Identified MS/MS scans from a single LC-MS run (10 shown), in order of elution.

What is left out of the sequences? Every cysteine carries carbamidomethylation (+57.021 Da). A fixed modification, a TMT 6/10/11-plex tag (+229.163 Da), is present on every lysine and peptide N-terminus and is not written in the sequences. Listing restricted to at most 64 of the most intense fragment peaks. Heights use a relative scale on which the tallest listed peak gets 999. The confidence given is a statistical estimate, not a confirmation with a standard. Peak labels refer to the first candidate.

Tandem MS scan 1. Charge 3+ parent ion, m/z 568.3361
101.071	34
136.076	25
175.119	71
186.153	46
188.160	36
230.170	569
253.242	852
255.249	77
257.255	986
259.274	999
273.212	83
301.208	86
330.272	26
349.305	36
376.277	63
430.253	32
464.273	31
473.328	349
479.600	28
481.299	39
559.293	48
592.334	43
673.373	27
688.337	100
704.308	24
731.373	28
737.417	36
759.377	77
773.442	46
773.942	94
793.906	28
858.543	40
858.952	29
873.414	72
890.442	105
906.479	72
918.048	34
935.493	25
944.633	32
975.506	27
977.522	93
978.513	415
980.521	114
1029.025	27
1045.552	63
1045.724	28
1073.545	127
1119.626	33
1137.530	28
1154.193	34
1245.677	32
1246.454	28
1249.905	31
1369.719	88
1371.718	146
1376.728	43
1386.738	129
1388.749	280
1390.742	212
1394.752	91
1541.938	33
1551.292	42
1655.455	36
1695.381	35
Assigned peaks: 230.170: cleaved tag, 273.212: a1, 301.208: b1, 376.277: y1, 430.253: b2, 473.328: y2, 559.293: b3, 688.337: b4, 759.377: b5, 873.414: b6, 944.633: y4
First choice: AEEEANKPK
Confidence: 90%
Alternatives: none
Calculated mass: 1701.9870 Da; Order not shown by the fragments: none

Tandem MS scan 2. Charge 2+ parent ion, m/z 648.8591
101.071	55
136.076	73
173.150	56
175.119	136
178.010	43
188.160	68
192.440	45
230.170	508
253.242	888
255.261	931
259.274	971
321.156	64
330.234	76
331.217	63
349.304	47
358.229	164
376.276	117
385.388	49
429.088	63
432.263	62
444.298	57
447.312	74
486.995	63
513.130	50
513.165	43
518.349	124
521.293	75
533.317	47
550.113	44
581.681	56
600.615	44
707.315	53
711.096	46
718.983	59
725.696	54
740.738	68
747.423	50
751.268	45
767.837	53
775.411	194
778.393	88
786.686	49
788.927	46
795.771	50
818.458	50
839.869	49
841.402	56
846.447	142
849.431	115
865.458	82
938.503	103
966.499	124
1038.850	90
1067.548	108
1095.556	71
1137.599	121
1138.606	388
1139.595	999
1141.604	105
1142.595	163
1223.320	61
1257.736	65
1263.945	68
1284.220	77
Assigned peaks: 101.071: Imm-Q, 136.076: Imm-Y, 175.119: y1, 230.170: cleaved tag, 321.156: y2-NH3, 331.217: b1, 432.263: b2, 533.317: b3, 747.423: a5, 775.411: b5, 818.458: a6, 846.447: b6, 865.458: y7, 966.499: y8
First choice: TTTNQAIYR
Confidence: 90%
Alternatives: none
Calculated mass: 1295.7037 Da; Order not shown by the fragments: N4-Q5, I7-Y8

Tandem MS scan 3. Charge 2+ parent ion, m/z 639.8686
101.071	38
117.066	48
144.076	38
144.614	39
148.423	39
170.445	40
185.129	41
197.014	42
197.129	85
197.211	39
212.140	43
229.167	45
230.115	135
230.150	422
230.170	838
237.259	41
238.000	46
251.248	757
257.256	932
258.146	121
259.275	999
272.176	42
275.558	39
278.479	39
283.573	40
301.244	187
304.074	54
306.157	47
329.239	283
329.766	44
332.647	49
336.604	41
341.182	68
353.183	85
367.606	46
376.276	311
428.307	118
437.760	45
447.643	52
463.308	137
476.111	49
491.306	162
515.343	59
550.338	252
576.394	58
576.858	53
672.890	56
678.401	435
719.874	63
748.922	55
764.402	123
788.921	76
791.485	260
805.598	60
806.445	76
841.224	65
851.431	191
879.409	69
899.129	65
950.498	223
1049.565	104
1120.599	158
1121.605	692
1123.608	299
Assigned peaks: 230.170: cleaved tag, 301.244: a1, 329.239: b1, 376.276: y1, 428.307: b2, 491.306: y2, 515.343: b3, 764.402: y5, 851.431: y6, 950.498: y7
First choice: VVSASDDK
Confidence: 95%
Alternatives: none
Calculated mass: 1277.7233 Da; Order not shown by the fragments: A4-D6

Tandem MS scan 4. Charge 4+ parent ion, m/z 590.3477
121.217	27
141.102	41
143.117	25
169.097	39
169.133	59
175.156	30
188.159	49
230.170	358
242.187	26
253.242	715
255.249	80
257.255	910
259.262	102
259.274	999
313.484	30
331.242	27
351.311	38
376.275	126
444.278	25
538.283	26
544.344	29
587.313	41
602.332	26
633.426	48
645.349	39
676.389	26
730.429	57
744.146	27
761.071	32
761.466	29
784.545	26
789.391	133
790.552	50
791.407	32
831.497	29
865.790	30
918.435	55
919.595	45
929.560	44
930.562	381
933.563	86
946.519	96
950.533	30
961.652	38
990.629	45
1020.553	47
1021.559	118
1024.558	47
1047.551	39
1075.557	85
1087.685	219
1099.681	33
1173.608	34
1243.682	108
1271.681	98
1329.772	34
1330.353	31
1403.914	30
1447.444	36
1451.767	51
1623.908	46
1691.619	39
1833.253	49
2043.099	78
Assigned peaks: 230.170: cleaved tag, 376.275: y1, 538.283: b5(2+), 544.344: y6(2+), 790.552: y3, 831.497: b3, 919.595: y4, 946.519: b4, 990.629: y5, 1075.557: b5, 1087.685: y6, 1243.682: a7, 1271.681: b7
First choice: DKEDEPVPAEGKK
Confidence: 90%
Alternatives: none
Calculated mass: 2357.3614 Da; Order not shown by the fragments: D1-E3, P6-V7, G11-K12

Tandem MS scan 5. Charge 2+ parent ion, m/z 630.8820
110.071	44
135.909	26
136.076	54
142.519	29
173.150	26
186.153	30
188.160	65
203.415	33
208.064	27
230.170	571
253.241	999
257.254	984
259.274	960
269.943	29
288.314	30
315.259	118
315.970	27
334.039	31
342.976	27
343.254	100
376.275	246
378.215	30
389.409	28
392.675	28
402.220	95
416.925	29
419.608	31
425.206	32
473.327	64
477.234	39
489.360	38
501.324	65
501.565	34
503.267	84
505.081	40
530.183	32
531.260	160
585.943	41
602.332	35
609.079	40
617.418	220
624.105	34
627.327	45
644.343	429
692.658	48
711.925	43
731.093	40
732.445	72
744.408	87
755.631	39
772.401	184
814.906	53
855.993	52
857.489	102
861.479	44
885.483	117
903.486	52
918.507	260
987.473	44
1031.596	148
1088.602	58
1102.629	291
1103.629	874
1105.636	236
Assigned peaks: 230.170: cleaved tag, 315.259: a1, 343.254: b1, 376.275: y1, 489.360: y2, 501.324: a3, 617.418: y3, 644.343: b4, 732.445: y4, 744.408: a5, 772.401: b5, 857.489: a6, 861.479: y5, 885.483: b6, 918.507: y6
First choice: LGEDQLK
Confidence: 98%
Alternatives: none
Calculated mass: 1259.7491 Da; Order not shown by the fragments: none

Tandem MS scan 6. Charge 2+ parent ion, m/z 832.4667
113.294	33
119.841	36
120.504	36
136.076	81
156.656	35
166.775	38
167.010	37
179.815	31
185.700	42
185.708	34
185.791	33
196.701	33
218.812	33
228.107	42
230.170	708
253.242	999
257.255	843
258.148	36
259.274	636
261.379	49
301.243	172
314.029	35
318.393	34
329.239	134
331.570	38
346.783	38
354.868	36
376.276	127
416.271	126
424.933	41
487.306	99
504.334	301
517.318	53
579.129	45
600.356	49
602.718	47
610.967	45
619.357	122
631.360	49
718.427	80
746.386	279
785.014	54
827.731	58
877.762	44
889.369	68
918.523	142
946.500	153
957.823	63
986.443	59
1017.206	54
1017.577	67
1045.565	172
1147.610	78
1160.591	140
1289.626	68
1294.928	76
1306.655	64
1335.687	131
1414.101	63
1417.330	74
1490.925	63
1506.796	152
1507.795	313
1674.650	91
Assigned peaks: 230.170: cleaved tag, 301.243: a1, 329.239: b1, 376.276: y1, 416.271: b2, 487.306: y2-NH3, 504.334: y2, 517.318: b3, 619.357: y3, 631.360: b4, 718.427: y4, 746.386: b5, 946.500: b7, 1017.577: a8, 1045.565: b8, 1147.610: y8, 1160.591: b9, 1335.687: y10
First choice: VSTNDSLVDQK
Confidence: 99%
Alternatives: none
Calculated mass: 1662.9194 Da; Order not shown by the fragments: S6-L7

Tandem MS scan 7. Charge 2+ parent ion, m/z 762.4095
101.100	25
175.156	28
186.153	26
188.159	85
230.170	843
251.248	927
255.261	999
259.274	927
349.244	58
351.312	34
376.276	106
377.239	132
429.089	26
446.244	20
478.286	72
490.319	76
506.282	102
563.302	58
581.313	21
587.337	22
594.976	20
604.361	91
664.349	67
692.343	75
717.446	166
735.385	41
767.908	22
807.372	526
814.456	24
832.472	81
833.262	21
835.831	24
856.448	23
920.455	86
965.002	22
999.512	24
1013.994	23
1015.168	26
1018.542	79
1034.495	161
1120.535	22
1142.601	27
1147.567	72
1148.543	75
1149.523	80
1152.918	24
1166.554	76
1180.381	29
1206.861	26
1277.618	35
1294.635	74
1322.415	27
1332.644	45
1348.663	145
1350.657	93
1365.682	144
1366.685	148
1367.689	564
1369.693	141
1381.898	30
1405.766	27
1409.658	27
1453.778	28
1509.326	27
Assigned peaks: 230.170: cleaved tag, 349.244: a1, 376.276: y1, 377.239: b1, 478.286: a2, 490.319: y2, 506.282: b2, 563.302: b3, 587.337: y3-NH3, 604.361: y3, 664.349: a4, 692.343: b4, 717.446: y4, 807.372: b5, 814.456: y5-H2O, 832.472: y5, 920.455: b6, 1018.542: y7, 1034.495: b7, 1148.543: b8
First choice: FEGEDLNNK
Confidence: 99%
Alternatives: none
Calculated mass: 1522.8033 Da; Order not shown by the fragments: none

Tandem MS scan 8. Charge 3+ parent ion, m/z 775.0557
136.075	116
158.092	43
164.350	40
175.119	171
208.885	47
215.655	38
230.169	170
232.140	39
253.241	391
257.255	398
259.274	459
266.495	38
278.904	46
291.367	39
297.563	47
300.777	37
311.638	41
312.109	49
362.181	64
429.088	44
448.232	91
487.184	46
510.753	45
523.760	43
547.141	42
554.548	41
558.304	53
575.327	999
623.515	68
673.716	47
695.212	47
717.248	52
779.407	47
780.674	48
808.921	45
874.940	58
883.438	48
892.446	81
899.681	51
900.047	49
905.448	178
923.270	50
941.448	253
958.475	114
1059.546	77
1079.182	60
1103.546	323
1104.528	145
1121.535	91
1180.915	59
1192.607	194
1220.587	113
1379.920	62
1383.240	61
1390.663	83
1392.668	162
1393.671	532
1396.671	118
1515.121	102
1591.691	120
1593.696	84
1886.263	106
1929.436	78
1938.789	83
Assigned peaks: 136.075: Imm-Y, 158.092: y1-NH3, 175.119: y1, 230.169: cleaved tag, 232.140: y2, 362.181: y3-NH3, 558.304: y5-NH3, 575.327: y5, 892.446: y8, 941.448: b6-NH3, 958.475: b6, 1103.546: y10, 1104.528: b7-NH3, 1121.535: b7, 1192.607: a8, 1220.587: b8
First choice: INDRDDYVPNTTDPVFGR
Confidence: 90%
Alternatives: none
Calculated mass: 2322.1443 Da; Order not shown by the fragments: I1-D6, P9-N10, T11-D13, P14-F16

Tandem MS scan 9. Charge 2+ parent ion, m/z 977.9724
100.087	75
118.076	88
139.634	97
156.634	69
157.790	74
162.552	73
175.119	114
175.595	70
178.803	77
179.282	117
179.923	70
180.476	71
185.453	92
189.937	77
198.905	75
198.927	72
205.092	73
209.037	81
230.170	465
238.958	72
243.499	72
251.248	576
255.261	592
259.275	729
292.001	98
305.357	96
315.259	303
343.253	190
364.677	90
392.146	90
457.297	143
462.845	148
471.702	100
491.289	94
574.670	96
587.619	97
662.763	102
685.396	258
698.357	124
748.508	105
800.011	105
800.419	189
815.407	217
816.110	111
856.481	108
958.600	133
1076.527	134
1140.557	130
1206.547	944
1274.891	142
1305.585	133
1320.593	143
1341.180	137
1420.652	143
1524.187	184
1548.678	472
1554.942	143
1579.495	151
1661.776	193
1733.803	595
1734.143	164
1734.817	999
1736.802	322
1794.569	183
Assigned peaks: 175.119: y1, 230.170: cleaved tag, 315.259: a1, 343.253: b1, 457.297: b2, 685.396: y6-CH4SO, 815.407: b5, 1206.547: b8
First choice: INNDEFEDLTNVM[Oxidation]R
Confidence: 90%
Alternatives: none
Calculated mass: 1953.9305 Da; Order not shown by the fragments: N3-E5, F6-D8, L9-M13

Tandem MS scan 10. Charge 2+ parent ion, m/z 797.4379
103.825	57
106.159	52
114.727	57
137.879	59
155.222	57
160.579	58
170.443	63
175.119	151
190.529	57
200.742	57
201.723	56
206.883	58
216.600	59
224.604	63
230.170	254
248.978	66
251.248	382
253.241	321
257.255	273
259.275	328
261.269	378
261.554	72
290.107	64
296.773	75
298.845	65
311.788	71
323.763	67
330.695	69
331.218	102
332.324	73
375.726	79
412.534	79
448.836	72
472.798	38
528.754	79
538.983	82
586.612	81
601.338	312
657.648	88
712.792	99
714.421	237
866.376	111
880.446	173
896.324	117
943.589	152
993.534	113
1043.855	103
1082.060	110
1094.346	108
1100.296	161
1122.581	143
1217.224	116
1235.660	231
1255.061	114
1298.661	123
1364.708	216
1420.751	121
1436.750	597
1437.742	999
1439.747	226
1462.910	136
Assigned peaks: 175.119: y1, 230.170: cleaved tag, 331.218: a1, 601.338: b3, 714.421: b4, 880.446: y7, 993.534: y8, 1122.581: y9, 1235.660: y10
First choice: EIEILSQTFER
Confidence: 99%
Alternatives: none
Calculated mass: 1592.8613 Da; Order not shown by the fragments: L5-E10

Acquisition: Sample origin: Mytilus galloprovincialis. Protease for the digest: trypsin. Spectrometer: LTQ Orbitrap Elite.